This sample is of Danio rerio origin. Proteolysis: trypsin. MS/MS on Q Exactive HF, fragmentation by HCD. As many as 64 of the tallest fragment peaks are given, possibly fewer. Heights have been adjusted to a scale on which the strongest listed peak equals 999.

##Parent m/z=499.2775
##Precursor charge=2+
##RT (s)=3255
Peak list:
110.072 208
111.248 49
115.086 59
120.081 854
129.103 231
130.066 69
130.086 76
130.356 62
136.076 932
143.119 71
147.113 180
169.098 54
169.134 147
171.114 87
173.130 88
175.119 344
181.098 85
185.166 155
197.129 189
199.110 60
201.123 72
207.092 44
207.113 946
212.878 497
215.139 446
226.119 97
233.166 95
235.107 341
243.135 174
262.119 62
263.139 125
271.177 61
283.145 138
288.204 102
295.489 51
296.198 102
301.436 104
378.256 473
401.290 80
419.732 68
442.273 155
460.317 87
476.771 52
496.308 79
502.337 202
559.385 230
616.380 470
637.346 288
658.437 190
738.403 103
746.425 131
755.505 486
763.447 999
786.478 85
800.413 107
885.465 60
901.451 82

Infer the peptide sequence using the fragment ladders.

Precursor record: m/z 499.2775 | charge 2+ | neutral mass 996.540 Da.

From the C-terminus, the y series, with water plus one proton (19.018) as its origin:
y1 175.119: +156.101 = R
y2 288.204: +113.085 = L/I
y3 401.290: +113.086 = L/I
y4 502.337: +101.047 = T
y5 616.380: +114.043 = N
y6 763.447: +147.067 = F
Last y -> MH+ (whole peptide): 234.10 = a gap that may be A + Y, or F + S, or H + P (this step gives no order)

So far the sequence reads {234.10}FNTLLR, with masses in place of the unread parts. L is written for L/I.

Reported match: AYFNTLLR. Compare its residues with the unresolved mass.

234.10 = AY (calculated 234.100)
The peptide's calculated mass is 996.539 Da.

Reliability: very strong
Fragment annotation: 175.119 [y(1) +R]; 288.204 [y(2) +L]; 401.290 [y(3) +L]; 502.337 [y(4) +T]; 616.380 [y(5) +N]; 763.447 [y(6) +F]; 235.107 [b(2) +AY]; 271.177 [y(2)-17]; 746.425 [y(6)-17]; 207.113 [a(2)]; 197.129 [TL-18 internal]; 215.139 [TL internal]; 262.119 [FN internal]; 120.081 [immonium F]; 136.076 [immonium Y]